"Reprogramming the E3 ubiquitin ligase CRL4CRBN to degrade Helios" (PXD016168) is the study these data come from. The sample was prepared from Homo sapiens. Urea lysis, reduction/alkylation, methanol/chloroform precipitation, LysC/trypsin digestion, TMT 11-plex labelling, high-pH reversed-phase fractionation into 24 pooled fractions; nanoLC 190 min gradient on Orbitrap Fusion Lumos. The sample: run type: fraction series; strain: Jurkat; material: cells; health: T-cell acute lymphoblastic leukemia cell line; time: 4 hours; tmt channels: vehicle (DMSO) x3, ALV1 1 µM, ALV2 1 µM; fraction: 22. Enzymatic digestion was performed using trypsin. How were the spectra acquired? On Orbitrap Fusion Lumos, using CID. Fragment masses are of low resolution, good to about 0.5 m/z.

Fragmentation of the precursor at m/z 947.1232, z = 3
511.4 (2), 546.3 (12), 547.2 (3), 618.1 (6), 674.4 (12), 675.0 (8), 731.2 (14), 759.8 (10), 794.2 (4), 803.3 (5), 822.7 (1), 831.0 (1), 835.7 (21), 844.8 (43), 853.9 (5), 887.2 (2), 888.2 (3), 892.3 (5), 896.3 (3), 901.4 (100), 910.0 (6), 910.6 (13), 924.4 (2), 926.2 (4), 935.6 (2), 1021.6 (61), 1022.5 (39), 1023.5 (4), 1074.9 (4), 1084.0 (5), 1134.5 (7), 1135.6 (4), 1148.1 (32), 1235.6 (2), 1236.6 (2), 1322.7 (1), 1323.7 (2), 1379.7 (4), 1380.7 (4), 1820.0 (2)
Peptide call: (tmt)-ESSHNSSFELIGSTIPSYQPC(cam)NR
Assignment confidence: highly likely, 90%
Other contenders: none in contention
Mods: a TMT 6/10/11-plex tag on the N-terminus and carbamidomethylation on C21
Formula: C118[13C]4H188N33[15N]O42S
Calculated mass: 2838.3446 Da
Error: +1.1 ppm
Matched intensity: 63%
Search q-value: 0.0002
From protein: Claspin (CLSPN, Q9HAW4)
Organism: Homo sapiens
Precursor neutral mass: 2838.348 Da
Residues the ladder does not order: E1-E9, S17-Y18, P20-R23
Marked peaks:
546.3	y4
674.4	y5
924.4	y7
1021.6	y8
511.4	y8²⁺
1134.5	y9
1235.6	y10
1322.7	y11
1379.7	y12
618.1	b9²⁺
731.2	b11²⁺
759.8	b12²⁺
910.0	b15²⁺
901.4	b15-H2O²⁺ or b15-NH3²⁺
547.2	y4 isotope
1022.5	y8 isotope
1135.6	y9 isotope
1236.6	y10 isotope
1380.7	y12 isotope